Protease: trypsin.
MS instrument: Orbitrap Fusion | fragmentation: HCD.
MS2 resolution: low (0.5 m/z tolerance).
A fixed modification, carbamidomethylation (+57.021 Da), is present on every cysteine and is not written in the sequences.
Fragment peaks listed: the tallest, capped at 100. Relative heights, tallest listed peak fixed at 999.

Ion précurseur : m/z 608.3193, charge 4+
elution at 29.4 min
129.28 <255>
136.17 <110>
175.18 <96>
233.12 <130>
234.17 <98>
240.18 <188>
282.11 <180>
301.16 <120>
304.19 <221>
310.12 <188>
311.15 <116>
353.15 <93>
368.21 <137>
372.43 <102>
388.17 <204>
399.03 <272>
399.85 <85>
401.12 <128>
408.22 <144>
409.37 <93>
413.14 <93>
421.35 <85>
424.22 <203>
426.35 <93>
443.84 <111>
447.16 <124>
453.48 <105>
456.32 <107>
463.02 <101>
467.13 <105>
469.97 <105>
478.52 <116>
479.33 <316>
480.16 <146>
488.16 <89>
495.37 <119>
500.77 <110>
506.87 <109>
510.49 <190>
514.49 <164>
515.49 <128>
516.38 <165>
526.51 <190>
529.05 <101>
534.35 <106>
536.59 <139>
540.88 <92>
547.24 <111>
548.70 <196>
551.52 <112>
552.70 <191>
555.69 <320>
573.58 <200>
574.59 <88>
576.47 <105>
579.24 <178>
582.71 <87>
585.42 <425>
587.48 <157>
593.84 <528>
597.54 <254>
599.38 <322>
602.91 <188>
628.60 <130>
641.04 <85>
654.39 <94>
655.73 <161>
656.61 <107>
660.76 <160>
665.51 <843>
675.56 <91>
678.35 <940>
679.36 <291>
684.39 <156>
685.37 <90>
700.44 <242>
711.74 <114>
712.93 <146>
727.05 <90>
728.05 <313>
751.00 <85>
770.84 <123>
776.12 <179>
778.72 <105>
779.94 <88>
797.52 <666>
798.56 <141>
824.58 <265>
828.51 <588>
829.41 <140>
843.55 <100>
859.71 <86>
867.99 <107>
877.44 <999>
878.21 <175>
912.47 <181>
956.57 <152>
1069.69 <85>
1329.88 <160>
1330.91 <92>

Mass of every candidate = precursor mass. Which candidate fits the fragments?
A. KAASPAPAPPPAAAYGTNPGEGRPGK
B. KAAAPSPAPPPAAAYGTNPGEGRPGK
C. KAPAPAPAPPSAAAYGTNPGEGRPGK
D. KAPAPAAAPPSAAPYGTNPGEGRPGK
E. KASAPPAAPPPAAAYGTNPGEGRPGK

KAPAPAAAPPSAAPYGTNPGEGRPGK, option D.

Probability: 99%
Fragment ions:
* 136.17 = Imm-Y
* 301.16 = y3
* 304.19 = b7 2+
* 368.21 = b4
* 514.49 = y5
* 551.52 = b13 2+
* 585.42 = y18 3+
* 665.51 = y13 2+
* 678.35 = b8
* 679.36 = b8 iso1
* 700.44 = y7
* 797.52 = y8
* 798.56 = y8 iso1
* 828.51 = y17 2+
* 912.47 = y19 2+
* 1069.69 = y11
* 1329.88 = y13
* 1330.91 = y13 iso1